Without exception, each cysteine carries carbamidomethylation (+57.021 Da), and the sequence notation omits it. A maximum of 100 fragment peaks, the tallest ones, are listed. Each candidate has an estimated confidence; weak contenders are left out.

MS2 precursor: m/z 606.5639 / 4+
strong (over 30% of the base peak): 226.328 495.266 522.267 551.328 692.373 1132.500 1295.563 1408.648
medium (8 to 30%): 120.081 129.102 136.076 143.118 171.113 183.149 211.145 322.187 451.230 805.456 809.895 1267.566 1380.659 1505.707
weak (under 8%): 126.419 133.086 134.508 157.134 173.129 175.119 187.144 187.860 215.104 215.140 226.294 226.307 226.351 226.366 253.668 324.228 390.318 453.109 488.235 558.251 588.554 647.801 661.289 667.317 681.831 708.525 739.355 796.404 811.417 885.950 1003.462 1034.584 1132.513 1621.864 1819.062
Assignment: IAN(deam)DHSLNHEYLPILGLAEFR 0.50 / IANDHSLN(deam)HEYLPILGLAEFR 0.45
The doubt is over which residue is modified.
Source protein: Aspartate aminotransferase, cytoplasmic (Got1, P13221); Position in protein: 61-81; Neutral mass: 2422.226 Da
Peak labels, assuming the first:
120.08 → imm F
136.08 → imm Y
143.12 → LG-CO internal
157.13 → a2
171.11 → LG internal
175.12 → y1
183.15 → LP-CO internal
211.15 → LP internal
322.19 → y2
324.23 → LPI internal
451.23 → y3
522.27 → y4
692.37 → y6
805.46 → y7
809.90 → b14++
885.95 → b16-H2O++
1003.46 → b9
1132.50 → b10
1267.57 → a11
1295.56 → b11
1380.66 → a12
1408.65 → b12
1505.71 → b13

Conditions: Sample species: Rattus norvegicus. Sample conditions: strain: Brown Norway; material: visual cortex. Protease for the digest: trypsin. Analysis was carried out on Orbitrap Exploris 480.